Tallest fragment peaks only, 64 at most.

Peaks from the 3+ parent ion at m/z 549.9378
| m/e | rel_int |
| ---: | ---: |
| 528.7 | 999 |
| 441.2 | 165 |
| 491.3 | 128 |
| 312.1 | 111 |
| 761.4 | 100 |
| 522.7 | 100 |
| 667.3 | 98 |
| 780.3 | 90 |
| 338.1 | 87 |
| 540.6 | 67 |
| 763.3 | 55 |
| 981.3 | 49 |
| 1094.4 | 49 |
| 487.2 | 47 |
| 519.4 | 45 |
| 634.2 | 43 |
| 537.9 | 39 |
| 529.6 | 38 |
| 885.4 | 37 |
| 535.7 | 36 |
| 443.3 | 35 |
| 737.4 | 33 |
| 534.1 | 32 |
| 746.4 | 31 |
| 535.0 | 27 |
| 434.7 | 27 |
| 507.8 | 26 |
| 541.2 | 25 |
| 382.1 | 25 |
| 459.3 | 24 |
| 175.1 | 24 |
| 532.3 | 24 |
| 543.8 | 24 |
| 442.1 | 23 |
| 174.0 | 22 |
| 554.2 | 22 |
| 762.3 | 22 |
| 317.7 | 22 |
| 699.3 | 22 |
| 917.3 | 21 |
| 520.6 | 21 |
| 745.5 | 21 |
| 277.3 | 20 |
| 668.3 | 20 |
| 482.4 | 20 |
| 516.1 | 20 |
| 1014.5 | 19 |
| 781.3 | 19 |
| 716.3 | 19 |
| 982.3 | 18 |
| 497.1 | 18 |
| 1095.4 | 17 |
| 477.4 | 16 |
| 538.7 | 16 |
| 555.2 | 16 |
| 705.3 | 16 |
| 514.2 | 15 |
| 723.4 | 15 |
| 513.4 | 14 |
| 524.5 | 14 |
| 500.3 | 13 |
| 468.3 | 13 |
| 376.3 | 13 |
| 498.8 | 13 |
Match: [TMT6plex]-EQM[Oxidation]EW[Dioxidation]LIEHR, 0.90
Modified residues: a TMT 6/10/11-plex tag on the N-terminus, oxidation on M3 and dioxidation on W5; Chemical formula: C68[13C]4H111N18[15N]O23S; Theoretical neutral mass: 1646.7925 Da; Precursor mass error: -0.6 ppm; Matched intensity: 33%; Bond coverage: 8 of 9; Organism: Mus musculus
Peak labels:
441.2  y3
491.3  b5^2
312.1  y2
667.3  y5
763.3  b4
981.3  b5
1094.4  b6
487.2  b2
634.2  b3
885.4  y6
443.3  y6^2
737.4  b9^2
746.4  b4-17
507.8  y7^2
459.3  a2
175.1  y1
442.1  y3 13C
554.2  y4
668.3  y5 13C
1014.5  y7
982.3  b5 13C
1095.4  b6 13C

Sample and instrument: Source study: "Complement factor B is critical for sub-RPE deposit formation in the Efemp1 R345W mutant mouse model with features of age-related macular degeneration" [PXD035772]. The sample was obtained from Mus musculus. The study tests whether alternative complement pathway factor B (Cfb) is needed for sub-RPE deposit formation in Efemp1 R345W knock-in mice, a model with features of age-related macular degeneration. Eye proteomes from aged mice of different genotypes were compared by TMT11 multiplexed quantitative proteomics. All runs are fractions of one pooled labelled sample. Proteolytic enzyme: trypsin. Peptides were fragmented with CID and the spectra were recorded on Orbitrap Fusion Lumos. MS2 resolution: low (0.5 m/z tolerance).